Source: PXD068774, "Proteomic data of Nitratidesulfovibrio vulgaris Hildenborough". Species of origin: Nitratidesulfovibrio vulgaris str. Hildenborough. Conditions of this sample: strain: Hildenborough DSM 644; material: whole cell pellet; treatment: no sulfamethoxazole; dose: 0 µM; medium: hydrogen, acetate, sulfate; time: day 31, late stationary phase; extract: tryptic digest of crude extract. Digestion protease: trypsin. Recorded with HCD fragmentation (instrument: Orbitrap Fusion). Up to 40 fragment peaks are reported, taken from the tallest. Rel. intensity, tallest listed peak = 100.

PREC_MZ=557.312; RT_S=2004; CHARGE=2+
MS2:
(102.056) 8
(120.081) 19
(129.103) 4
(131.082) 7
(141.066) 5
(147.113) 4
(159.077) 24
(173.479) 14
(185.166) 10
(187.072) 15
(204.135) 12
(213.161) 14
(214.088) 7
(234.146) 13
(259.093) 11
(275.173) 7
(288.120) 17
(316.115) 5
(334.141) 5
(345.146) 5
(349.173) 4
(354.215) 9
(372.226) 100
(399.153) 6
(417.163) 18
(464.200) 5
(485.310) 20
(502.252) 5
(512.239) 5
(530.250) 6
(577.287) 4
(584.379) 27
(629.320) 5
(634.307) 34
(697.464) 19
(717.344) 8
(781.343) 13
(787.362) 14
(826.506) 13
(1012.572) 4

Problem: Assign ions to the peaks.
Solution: imm E = 102.056; y1-H2O = 129.103; a2 = 131.082; b2-H2O = 141.066; y1 = 147.113; b2 = 159.077; int(IV-CO) = 185.166; y2 = 204.135; int(IV) = 213.161; int(EE) = 259.093; y3 = 275.173; b3 = 288.120; int(GEE) = 316.115; y4-H2O = 354.215; y4 = 372.226; b4-H2O = 399.153; b4 = 417.163; y5 = 485.310; a5 = 502.252; b5-H2O = 512.239; b5 = 530.250; y6 = 584.379; b6 = 629.320; y7 = 697.464; y8 = 826.506; y10 = 1012.572

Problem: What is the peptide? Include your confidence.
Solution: TGEEIVIPAGK
Probability: 0.99
Probably co-isolated: ADFM(ox)GLDDSK, 2+, precursor 557.74. Ions: b2 = 187.072; y2 = 234.146; b3 = 334.141; y3 = 349.173; y4 = 464.200; y5 = 577.287; y6 = 634.307; y7 = 781.343